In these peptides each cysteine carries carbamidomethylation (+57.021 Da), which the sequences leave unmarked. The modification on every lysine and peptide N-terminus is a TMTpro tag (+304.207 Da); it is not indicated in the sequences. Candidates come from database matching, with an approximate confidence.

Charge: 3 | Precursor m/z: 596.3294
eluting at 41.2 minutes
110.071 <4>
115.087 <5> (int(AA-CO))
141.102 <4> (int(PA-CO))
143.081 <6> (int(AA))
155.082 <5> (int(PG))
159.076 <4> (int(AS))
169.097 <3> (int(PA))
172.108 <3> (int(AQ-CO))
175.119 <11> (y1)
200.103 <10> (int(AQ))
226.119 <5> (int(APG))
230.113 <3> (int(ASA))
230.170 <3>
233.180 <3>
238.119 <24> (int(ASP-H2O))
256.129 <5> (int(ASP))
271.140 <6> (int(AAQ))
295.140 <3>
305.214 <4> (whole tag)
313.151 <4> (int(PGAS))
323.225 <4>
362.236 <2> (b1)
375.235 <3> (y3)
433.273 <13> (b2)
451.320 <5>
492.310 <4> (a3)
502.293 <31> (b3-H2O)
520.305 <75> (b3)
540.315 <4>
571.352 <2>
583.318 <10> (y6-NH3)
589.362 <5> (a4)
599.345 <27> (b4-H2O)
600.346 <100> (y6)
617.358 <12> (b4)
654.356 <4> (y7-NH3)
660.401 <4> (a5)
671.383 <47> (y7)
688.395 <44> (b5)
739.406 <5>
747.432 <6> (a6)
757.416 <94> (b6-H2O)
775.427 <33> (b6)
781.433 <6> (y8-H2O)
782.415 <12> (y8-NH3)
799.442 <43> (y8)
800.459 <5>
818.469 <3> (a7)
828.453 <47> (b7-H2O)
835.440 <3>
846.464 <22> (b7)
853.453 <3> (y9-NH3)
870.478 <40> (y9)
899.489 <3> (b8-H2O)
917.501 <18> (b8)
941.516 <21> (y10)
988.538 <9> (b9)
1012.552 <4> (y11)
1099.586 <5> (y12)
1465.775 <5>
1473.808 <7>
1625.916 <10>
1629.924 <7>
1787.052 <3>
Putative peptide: GASPASAAAQAPGASLR [0.99]
Modified residues: only the fixed ones; Chemical formula: C69[13C]7H128N22[15N]2O25; Monoisotopic mass: 1785.9658 Da; Share of listed intensity explained: 92%; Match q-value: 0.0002; Source protein: Testis development-related protein (Tdrp, Q498E2); Protein's organism: Rattus norvegicus; Observed mass: 1785.966 Da; Residues whose order the peaks leave open: P12-A14, S15-L16

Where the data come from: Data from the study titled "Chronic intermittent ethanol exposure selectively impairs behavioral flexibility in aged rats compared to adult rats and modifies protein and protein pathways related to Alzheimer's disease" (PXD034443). This sample is of Rattus norvegicus origin. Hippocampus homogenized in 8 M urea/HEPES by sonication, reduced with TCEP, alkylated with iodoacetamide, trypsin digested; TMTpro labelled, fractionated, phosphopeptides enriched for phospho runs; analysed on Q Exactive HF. Proteins were subjected to digestion with trypsin. The experiment used Q Exactive HF as its mass spectrometer.